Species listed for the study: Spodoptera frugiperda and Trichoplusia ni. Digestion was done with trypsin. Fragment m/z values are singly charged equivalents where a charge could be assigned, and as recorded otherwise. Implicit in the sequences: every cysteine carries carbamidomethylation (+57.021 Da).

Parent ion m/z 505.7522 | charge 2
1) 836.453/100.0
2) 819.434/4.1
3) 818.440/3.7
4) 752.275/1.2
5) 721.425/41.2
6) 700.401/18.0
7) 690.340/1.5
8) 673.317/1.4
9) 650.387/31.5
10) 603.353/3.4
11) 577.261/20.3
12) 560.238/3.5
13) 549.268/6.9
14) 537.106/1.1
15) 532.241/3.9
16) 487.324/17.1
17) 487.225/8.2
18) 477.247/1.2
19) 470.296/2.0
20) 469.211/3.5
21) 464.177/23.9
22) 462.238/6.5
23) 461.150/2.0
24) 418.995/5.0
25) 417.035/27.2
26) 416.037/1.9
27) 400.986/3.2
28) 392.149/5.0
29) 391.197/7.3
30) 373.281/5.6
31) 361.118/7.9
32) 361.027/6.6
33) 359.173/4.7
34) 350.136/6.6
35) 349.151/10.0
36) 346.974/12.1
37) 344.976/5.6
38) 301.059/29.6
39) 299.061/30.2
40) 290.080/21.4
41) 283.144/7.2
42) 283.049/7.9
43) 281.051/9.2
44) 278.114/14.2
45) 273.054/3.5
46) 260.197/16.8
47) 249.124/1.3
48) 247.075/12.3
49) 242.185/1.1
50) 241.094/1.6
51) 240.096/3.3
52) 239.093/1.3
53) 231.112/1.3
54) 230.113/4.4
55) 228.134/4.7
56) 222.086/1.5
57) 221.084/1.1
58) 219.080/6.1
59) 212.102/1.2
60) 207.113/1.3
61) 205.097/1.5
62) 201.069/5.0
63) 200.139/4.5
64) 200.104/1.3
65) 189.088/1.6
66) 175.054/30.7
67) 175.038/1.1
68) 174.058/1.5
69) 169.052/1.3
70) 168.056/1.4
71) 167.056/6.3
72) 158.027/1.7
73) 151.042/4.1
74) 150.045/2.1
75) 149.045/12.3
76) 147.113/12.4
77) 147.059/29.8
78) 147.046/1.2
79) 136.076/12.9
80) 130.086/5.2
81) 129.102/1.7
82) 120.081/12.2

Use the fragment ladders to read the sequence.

With m/z 505.7522 and charge 2+, the precursor has a neutral mass of 1009.490 Da.

Series: y; read from: C-terminus; start: water plus a proton (19.018):
y1 147.113: +128.095 = K
y2 260.197: +113.084 = L/I
y3 373.281: +113.084 = L/I
y4 487.324: +114.043 = N
y5 650.387: +163.063 = Y
y6 721.425: +71.038 = A
y7 836.453: +115.028 = D
MH+ minus the last y ion: 174.04 = a gap consistent with S + S

For the b series, read from the N-terminus and start from a proton (1.007):
b ion 175.054: +174.047 = a gap consistent with S + S
b ion 290.080: +115.026 = D
b ion 361.118: +71.038 = A

Combined: [174.047]DAYNLLK. These steps give only the mass of each gap. Leu and Ile weigh the same, so both are written L.

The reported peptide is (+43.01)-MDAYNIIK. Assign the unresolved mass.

174.047: (+43.01)-M, 174.046 by calculation
Peptide mass: 1009.490 Da (calculated).

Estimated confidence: 85%
Assigned peaks: 147.11 -> y1 +K; 260.20 -> y2 +I; 373.28 -> y3 +I; 487.32 -> y4 +N; 650.39 -> y5 +Y; 721.43 -> y6 +A; 836.45 -> y7 +D; 175.05 -> b1 +(+43.01)-M; 290.08 -> b2 +D; 361.12 -> b3 +A; 129.10 -> y1-H2O; 130.09 -> y1-NH3; 242.19 -> y2-H2O; 470.30 -> y4-NH3; 818.44 -> y7-H2O; 147.06 -> a1; 200.14 -> int NI-CO; 228.13 -> int NI; 278.11 -> int YN; 349.15 -> int AYN; 350.14 -> int DAY; 391.20 -> int YNI; 462.24 -> int AYNI; 464.18 -> int DAYN; 136.08 -> immonium Y